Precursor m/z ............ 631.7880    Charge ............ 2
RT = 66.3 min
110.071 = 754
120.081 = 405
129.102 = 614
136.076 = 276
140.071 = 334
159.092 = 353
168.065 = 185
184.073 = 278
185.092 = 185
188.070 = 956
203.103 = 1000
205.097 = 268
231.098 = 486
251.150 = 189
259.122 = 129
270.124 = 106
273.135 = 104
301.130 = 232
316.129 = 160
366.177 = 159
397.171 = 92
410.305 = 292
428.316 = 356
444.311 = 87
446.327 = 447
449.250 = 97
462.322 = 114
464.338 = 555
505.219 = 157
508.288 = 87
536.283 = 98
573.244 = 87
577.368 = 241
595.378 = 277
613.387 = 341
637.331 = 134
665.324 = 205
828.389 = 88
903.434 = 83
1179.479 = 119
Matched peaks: 110.071: H immonium | 136.076: Y immonium | 159.092: W immonium | 203.103: a2 | 205.097: y1 | 231.098: b2 | 366.177: int(DLH) | 505.219: y3 | 828.389: y6-H2O | 903.434: y7
Putative peptide: TEEGLDLHYW [probable]
Modifications: none | Theoretical neutral mass: 1261.5615 Da | Share of listed intensity explained: 33% | Bond coverage: 4 of 9 | Source protein: Centrosomal protein of 104 kDa (CEP104, O60308) | Protein positions: 765-774 | Taxon: Homo sapiens

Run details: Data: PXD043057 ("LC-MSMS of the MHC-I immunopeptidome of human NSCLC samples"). Species: Homo sapiens. Sample details: material: lung tumor tissue; clinical group: non-small cell lung carcinoma; extract: MHC class I immunoprecipitation (W6/32), eluted peptides. The peptides were measured without protease digestion. MS instrument: orbitrap.